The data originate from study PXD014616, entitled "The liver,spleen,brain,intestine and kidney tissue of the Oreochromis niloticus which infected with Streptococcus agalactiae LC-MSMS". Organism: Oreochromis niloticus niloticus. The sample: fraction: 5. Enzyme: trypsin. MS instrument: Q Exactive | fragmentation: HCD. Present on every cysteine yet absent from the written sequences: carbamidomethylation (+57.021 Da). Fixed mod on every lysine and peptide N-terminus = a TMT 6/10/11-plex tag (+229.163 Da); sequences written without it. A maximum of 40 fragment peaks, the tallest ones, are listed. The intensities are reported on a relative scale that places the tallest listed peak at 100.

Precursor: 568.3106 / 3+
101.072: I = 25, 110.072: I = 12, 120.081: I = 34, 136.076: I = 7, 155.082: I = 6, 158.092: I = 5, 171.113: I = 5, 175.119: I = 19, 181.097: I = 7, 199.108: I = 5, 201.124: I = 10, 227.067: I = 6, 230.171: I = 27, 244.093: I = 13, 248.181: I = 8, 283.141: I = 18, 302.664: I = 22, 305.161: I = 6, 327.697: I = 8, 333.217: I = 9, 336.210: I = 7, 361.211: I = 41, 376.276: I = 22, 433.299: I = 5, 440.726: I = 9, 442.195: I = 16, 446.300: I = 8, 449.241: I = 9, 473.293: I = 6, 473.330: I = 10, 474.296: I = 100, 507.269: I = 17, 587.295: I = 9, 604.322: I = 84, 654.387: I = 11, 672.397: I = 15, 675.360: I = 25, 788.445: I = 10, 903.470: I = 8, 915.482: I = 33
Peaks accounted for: 175.119 (y1), 507.269 (y4), 604.322 (y5), 302.664 (y5++), 675.360 (y6), 788.445 (y7), 903.470 (y8), 361.211 (b1), 474.296 (b2), 672.397 (b4), 915.482 (b6), 158.092 (y1-NH3), 305.161 (y2-NH3), 587.295 (y5-NH3), 654.387 (b4-H2O), 333.217 (a1), 446.300 (a2), 155.082 (int PG), 171.113 (int PT-CO), 181.097 (int PT-H2O), 199.108 (int PT), 244.093 (int QD), 283.141 (int PGQ), 442.195 (int PTQD), 101.072 (imm(Q)), 120.081 (imm(F)), 230.171 (intact tag)
What it could be:
  MIPTQDLAPGQFR, 0.99
PTMs: only the fixed ones; Elemental formula: C73[13C]4H124N19[15N]O21S; Intensity explained: 83%; Cleavages seen: 9 of 12; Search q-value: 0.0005; Specificity: one end was not made by the enzyme